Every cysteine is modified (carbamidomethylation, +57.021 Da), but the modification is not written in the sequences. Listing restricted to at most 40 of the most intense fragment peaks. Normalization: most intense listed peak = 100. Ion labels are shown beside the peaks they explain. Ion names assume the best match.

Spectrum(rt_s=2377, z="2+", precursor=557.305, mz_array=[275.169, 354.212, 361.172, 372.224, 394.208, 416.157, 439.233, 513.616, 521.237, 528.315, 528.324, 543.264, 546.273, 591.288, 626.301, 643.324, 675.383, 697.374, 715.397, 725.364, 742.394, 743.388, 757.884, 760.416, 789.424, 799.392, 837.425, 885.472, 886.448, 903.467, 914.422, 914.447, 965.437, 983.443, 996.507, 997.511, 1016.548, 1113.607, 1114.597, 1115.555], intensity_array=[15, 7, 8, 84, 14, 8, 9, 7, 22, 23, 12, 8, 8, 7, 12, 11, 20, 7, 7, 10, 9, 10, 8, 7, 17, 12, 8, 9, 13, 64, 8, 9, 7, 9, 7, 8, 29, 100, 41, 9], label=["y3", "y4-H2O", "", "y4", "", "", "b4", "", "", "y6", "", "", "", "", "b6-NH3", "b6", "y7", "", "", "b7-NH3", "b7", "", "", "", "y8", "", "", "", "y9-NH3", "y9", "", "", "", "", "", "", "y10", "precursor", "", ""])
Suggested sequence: PLNNFGVPGAK
ID confidence: very high, 99%
Other candidates: none in contention
PTMs: none; Elemental formula: C51H80N14O14; Monoisotopic mass: 1112.5978 Da; Share of listed intensity explained: 62%; Bond coverage: 8 of 10; Termini: one end was not made by the enzyme

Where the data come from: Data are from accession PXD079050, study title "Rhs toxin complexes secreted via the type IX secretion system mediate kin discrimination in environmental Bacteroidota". The sample under study is from Chryseobacterium nematophagum. Conditions of this sample: material: culture supernatant (secreted proteins); time: overnight culture; extract: TCA precipitation. The proteins were cleaved with trypsin. The spectra were recorded on timsTOF HT.